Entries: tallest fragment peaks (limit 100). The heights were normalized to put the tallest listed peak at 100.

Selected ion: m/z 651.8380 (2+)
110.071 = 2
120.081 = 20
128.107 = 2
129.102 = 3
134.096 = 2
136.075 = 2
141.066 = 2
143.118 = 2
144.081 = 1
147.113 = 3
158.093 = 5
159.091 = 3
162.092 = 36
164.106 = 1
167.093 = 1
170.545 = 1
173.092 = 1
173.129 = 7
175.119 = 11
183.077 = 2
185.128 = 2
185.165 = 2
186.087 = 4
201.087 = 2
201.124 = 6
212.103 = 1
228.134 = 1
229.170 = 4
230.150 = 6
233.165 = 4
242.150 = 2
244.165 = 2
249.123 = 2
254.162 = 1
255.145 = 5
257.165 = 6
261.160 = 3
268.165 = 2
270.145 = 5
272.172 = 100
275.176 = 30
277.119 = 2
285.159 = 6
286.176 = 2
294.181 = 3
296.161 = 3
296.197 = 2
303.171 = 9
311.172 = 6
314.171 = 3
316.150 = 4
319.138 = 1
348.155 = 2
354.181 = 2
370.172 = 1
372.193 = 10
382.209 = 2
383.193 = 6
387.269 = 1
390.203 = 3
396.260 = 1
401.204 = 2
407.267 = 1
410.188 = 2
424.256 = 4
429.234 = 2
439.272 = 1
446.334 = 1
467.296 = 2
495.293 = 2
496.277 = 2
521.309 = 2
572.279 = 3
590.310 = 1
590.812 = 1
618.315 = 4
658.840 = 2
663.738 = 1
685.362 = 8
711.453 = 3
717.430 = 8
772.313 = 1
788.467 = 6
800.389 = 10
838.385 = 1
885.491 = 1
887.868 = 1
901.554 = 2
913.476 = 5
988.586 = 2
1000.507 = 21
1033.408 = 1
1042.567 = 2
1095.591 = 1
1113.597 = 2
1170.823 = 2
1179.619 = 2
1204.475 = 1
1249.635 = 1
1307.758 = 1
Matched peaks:
  175.119 y1
  272.172 y2
  572.279 y5
  685.362 y6
  800.389 y7
  913.476 y8
  1000.507 y9
  1113.597 y10
  303.171 b2
  390.203 b3
  618.315 b5
  158.093 y1-NH3
  254.162 y2-H2O
  255.145 y2-NH3
  370.172 y3-NH3
  1095.591 y10-H2O
  285.159 b2-H2O
  372.193 b3-H2O
  162.092 a1
  275.176 a2
  173.129 int LS-CO
  186.087 int QG
  201.124 int LS
  242.150 int LQ
  316.150 int SLD
  429.234 int LSLD
  120.081 immonium F
Likeliest peptide: (ac)-FLSLDLQGDPR, confident, 99%
Mods: acetylation on the N-terminus; Elemental formula: C58H91N15O19; Monoisotopic mass: 1301.6616 Da; Precursor mass error: -0.1 ppm; Backbone bonds with an ion: 8 of 10; Protein: Liver carboxylesterase 1 (CES1, P23141); Location: 303-313; Species: Homo sapiens

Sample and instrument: Organism(s): Homo sapiens. Recorded for this sample: clinical group: histologically normal; time: adult; material: liver; extract: SDS-PAGE gel protein fractionation; method: gel fractionation, LTQ Orbitrap Elite; fraction: 10. Protease for the digest: trypsin. Spectra were acquired by HCD fragmentation.